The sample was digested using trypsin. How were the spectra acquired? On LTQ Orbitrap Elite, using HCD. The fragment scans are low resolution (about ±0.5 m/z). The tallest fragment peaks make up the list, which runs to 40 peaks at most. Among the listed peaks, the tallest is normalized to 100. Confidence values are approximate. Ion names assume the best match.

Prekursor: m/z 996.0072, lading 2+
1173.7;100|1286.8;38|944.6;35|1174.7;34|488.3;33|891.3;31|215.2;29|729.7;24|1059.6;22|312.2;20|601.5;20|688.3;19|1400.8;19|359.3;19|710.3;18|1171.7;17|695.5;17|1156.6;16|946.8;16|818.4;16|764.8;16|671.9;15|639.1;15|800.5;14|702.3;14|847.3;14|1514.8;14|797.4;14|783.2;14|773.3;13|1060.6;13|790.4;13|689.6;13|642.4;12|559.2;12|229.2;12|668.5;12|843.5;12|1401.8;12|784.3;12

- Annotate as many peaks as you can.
  1173.7  y11
1286.8  y12
944.6  y9
1174.7  y11 isotope
488.3  y4
215.2  a2
729.7  y7
1059.6  y10
312.2  b3-H2O
601.5  y5
688.3  b6-NH3
1400.8  y13
359.3  y3
1156.6  y11-NH3
818.4  b7
800.5  b7-H2O
1514.8  y14
1060.6  y10 isotope
790.4  a7
229.2  y2-NH3
843.5  y8
1401.8  y13 isotope

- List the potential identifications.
  ELSFNNINDTNGAIELVK
P(correct): 0.99

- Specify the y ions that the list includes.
  y3, y4, y5, y7, y8, y9, y10, y11, y12, y13 and y14.

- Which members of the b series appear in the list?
  b7.

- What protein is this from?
  Bifunctional purine biosynthesis protein PurH (purH, B8I490, Ruminiclostridium cellulolyticum), residues 246 to 263.

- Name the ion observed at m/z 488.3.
  The identity of the m/z 488.3 peak is y4: the last 4 residues (ELVK), charge 1+.